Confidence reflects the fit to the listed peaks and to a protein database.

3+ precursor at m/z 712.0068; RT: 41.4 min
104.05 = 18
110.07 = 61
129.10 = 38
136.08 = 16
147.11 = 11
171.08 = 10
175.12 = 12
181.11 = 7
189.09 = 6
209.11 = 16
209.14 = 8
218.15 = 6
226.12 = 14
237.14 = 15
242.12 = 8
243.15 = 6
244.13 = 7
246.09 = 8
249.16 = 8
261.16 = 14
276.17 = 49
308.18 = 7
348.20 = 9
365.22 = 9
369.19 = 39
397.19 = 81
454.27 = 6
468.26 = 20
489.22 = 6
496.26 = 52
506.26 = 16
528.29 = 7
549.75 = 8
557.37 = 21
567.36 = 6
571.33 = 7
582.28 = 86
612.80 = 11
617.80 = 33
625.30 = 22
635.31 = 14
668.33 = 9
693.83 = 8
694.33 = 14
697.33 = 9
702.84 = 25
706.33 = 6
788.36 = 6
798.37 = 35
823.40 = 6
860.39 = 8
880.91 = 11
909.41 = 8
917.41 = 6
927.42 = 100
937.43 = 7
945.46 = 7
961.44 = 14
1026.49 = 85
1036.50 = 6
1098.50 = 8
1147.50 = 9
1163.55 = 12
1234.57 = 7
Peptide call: MNKDWYVVHTYSGYENK, very strong
Modifications: none
Theoretical neutral mass: 2132.9626 Da
Precursor error: +16.9 ppm
Bonds covered: 11 of 16
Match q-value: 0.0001
Protein: Transcription termination/antitermination protein NusG (nusG, A0A1D2L4X2)
Neutral mass: 2132.999 Da
Order taken from the database: W5-V7, S12-E15
Peaks accounted for: 110.07 imm(H); 129.10 y1-H2O; 104.05 imm(M); 136.08 imm(Y); 961.44 y8; 261.16 y2; 147.11 y1; 880.91 y14++; 668.33 y16+++; 697.33 y6; 246.09 b2; 549.75 y9++; 1098.50 y9; 860.39 y7; 244.13 y2-NH3; 937.43 b7; 243.15 y2-H2O; 1036.50 b8; 489.22 b4; 706.33 p-NH3+++; 823.40 y13++

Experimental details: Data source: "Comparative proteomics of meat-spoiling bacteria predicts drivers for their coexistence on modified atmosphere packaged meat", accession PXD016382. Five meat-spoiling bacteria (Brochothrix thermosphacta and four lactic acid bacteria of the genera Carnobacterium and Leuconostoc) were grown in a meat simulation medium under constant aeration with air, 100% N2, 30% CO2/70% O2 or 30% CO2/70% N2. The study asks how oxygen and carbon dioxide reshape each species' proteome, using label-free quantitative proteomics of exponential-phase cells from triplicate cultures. Experimental condition: material: bacterial cells; medium: meat simulation medium; time: exponential growth phase. Digestion: trypsin. Acquisition: HCD on Q Exactive HF-X.